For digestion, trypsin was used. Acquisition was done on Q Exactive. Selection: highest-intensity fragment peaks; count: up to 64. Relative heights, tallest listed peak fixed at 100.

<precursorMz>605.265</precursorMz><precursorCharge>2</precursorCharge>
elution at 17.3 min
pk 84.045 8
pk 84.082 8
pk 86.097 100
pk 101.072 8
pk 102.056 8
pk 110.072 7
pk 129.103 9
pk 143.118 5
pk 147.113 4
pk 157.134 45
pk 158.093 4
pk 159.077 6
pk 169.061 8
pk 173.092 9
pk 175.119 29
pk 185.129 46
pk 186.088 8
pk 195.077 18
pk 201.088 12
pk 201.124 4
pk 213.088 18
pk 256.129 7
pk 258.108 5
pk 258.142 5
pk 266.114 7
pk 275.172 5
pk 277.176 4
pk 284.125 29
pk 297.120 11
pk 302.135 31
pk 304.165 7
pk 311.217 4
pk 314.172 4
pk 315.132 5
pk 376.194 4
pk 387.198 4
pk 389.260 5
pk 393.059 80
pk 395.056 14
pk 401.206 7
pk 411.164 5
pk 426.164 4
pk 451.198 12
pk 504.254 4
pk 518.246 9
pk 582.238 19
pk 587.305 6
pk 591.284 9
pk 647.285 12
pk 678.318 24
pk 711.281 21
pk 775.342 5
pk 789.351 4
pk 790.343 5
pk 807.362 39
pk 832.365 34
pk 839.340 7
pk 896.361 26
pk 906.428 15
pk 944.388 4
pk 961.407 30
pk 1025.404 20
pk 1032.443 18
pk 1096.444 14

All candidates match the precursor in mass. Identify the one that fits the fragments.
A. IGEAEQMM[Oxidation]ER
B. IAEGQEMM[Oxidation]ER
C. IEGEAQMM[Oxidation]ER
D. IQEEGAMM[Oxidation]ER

B

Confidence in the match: 90%
Other possibilities: IAEGQEM[Oxidation]MER - 5%
Ions assigned (top candidate):
175.12,y1
304.17,y2
451.20,y3
582.24,y4
711.28,y5
839.34,y6
896.36,y7
1025.40,y8
1096.44,y9
185.13,b2
314.17,b3
158.09,y1-NH3
387.20,y3-CH4SO
647.29,y5-CH4SO
775.34,y6-CH4SO
411.16,y6-H2O^2+
832.37,y7-CH4SO
961.41,y8-CH4SO
1032.44,y9-CH4SO
157.13,a2
258.11,internal AEG
297.12,internal EGQ-H2O
315.13,internal EGQ
84.05,Imm-E-H2O
86.10,Imm-L/I
101.07,Imm-Q
102.06,Imm-E